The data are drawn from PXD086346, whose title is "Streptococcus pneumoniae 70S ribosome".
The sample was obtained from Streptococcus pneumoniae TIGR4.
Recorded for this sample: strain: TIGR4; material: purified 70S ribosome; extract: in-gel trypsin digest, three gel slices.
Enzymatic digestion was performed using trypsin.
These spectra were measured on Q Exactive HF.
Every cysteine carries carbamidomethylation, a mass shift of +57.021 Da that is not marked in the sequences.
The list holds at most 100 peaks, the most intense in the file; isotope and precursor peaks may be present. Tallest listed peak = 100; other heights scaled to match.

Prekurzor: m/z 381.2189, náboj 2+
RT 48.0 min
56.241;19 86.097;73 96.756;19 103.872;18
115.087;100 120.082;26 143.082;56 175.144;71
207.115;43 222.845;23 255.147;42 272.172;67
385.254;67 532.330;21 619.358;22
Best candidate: AASFLPR
Probability correct: 99%
PTMs: none
Chemical formula: C35H56N10O9
Monoisotopic mass: 760.4232 Da
Intensity explained: 71%
Bond coverage: 4 of 6
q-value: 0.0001
Protein: Gamma-glutamyl phosphate reductase (proA, Q97R94)
Taxon: Streptococcus pneumoniae
Observed mass: 760.423 Da
Peak labels: 86.097 is imm L/I, 115.087 is a2, 120.082 is imm F, 143.082 is b2, 255.147 is y2-NH3, 272.172 is y2, 385.254 is y3, 532.330 is y4, 619.358 is y5